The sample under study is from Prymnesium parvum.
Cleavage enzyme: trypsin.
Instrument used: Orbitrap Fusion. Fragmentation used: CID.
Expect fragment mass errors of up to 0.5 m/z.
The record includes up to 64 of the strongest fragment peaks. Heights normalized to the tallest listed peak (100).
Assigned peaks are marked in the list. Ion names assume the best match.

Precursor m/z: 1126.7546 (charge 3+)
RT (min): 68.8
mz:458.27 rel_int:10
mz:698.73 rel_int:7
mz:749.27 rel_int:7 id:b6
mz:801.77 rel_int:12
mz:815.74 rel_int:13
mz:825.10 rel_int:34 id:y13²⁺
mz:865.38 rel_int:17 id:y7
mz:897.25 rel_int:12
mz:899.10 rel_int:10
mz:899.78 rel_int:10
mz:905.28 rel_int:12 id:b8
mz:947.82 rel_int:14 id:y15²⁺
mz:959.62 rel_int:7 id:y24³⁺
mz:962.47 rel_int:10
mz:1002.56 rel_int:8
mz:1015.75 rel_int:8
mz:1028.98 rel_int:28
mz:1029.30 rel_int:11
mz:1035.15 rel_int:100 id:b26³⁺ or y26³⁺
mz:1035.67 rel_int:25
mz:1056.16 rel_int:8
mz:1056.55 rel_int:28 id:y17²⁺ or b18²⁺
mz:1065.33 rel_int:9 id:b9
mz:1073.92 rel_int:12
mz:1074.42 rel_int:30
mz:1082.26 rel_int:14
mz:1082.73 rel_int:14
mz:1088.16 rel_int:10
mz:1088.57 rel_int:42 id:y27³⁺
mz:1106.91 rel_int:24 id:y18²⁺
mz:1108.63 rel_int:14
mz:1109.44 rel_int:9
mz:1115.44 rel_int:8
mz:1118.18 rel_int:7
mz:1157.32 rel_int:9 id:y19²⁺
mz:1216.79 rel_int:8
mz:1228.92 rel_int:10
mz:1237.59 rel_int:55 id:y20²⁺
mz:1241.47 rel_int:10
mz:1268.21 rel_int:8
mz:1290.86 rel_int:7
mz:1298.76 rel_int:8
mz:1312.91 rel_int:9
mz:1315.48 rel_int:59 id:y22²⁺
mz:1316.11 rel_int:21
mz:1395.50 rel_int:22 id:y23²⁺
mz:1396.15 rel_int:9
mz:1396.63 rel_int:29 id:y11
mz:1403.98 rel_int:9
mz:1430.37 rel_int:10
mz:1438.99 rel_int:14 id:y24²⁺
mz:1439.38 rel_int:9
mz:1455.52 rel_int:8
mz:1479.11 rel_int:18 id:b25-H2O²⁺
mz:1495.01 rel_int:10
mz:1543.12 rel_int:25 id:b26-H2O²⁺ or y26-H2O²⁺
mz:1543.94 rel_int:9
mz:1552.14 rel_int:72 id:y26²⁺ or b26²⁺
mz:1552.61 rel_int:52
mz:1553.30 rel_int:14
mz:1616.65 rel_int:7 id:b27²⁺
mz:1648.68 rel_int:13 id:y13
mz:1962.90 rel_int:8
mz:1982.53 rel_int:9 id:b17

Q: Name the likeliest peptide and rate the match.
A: DC[+57.0215]PESC[+57.0215]GVC[+57.0215]TTGC[+57.0215]MDHDENC[+57.0215]KGWAFQEK
Match probability: 0.99

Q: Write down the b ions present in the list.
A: b6, b8, b9, b17 and b27.

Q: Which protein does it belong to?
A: ShKT domain-containing protein (AB1Y20_023137, A0AB34JDI6), residues 200 to 227.

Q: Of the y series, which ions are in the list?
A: y7, y11, y13, y15, y18, y19, y20, y22, y23, y24 and y27.

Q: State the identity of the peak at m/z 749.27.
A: It is b6 at m/z 749.27: the first 6 residues (DCPESC), charge 1+.